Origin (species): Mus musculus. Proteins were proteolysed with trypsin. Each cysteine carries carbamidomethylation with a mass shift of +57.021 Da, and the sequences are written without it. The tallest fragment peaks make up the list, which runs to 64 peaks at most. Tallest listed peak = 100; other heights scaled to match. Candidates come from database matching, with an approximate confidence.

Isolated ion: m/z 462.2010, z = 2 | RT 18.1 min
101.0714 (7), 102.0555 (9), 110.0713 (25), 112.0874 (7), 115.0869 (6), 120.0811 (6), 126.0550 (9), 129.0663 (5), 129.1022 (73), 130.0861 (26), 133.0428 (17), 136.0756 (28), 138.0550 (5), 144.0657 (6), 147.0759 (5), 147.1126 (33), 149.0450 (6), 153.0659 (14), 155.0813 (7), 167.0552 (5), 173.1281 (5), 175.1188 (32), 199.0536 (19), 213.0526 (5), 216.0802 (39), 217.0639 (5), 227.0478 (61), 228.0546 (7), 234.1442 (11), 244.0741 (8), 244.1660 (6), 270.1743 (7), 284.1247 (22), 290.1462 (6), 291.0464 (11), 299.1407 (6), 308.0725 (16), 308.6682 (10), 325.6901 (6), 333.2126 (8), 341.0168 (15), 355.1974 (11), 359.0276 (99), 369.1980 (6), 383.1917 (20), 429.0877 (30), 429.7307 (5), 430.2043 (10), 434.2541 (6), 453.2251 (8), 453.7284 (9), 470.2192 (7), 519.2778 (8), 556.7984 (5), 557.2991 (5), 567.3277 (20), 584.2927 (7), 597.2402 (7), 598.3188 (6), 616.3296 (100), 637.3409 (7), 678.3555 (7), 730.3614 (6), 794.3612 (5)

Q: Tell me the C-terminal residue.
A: Lysine, symbol K.

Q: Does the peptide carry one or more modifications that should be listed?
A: Yes. Mods: oxidation on M2.

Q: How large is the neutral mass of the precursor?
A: 922.387 Da. Working: subtract the proton mass 1.00728 from the m/z, then multiply by 2.

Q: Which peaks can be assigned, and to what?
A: y1 +K 147.1126, y2 +S 234.1442, y3 +V 333.2126, y5 +GE 519.2778, y6 +P 616.3296, y6 2+ 308.6682, b2 +CM(+15.99) 308.0725, y1-H2O 129.1022, y1-NH3 130.0861, y6-H2O 598.3188, b2-CH4SO 244.0741, a1 133.0428, p-CH4SO 2+ 430.2043, int(PGE) 284.1247, int(PGEV) 383.1917, imm E 102.0555

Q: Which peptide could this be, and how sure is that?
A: CM(+15.99)PGEVSK
Probability: 0.99
Other contenders: none

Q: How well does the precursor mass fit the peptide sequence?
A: The error is -1.5 ppm relative to the theoretical m/z of 462.2017.

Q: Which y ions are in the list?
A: y1, y2, y3, y5 and y6.

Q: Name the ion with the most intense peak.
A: The peak at m/z 616.3296 is the ion y6, which here means the last 6 residues (PGEVSK), charge 1+.

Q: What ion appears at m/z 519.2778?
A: m/z: 519.2778 | Ion: y5 | Description: the last 5 residues (GEVSK), charge 1+